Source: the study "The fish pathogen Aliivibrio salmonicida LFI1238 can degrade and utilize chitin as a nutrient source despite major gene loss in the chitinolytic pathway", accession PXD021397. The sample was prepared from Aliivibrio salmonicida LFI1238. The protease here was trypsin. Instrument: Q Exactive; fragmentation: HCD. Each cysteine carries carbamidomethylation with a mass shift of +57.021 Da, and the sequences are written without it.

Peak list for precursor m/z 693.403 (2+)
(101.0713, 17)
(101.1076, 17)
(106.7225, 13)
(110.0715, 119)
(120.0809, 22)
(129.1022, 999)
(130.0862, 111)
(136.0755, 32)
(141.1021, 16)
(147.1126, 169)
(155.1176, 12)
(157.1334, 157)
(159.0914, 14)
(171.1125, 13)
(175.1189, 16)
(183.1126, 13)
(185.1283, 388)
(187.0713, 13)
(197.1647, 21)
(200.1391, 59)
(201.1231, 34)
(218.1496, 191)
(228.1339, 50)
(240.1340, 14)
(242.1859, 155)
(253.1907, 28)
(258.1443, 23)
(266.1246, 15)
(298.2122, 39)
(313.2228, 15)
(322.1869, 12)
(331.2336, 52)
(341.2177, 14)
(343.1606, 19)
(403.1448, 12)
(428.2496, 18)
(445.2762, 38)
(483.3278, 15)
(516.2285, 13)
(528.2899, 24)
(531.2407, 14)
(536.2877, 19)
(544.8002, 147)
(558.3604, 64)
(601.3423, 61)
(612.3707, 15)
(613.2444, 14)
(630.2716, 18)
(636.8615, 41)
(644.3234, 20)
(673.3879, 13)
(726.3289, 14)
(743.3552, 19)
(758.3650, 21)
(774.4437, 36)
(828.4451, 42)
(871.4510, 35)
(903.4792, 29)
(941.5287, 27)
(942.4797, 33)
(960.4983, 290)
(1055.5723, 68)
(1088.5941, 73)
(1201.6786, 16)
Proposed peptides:
#1 IALKGETDLNIAK: high
Formula: C61H108N16O20 | Intensity explained: 85% | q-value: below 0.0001 | Source protein: Outer membrane assembly protein (VSAL_I2229, B6EIY8) | Taxon: Aliivibrio salmonicida | Precursor neutral mass: 1384.791 Da | Order not shown by the fragments: none
Peak identities:
y(1) 147.1126
y(2) 218.1496
y(3) 331.2336
y(4) 445.2762
y(5) 558.3604
y(6) 673.3879
y(8) 903.4792
y(9) 960.4983
y(10) 1088.5941
y(10)++ 544.8002
y(11) 1201.6786
y(11)++ 601.3423
y(12)++ 636.8615
b(2) 185.1283
b(3) 298.2122
b(5) 483.3278
b(6) 612.3707
b(8) 828.4451
b(9) 941.5287
b(10) 1055.5723
b(10)++ 528.2899
y(1)-H2O 129.1022
y(1)-NH3 130.0862
y(2)-H2O 200.1391
y(2)-NH3 201.1231
y(3)-H2O 313.2228
y(4)-NH3 428.2496
y(9)-H2O 942.4797
y(10)-NH3++ 536.2877
a(2) 157.1334
internal GE 187.0713
internal LN 228.1339
internal LK 242.1859
internal LNI 341.2177
internal DLN 343.1606
internal GETD 403.1448
imm K 101.1076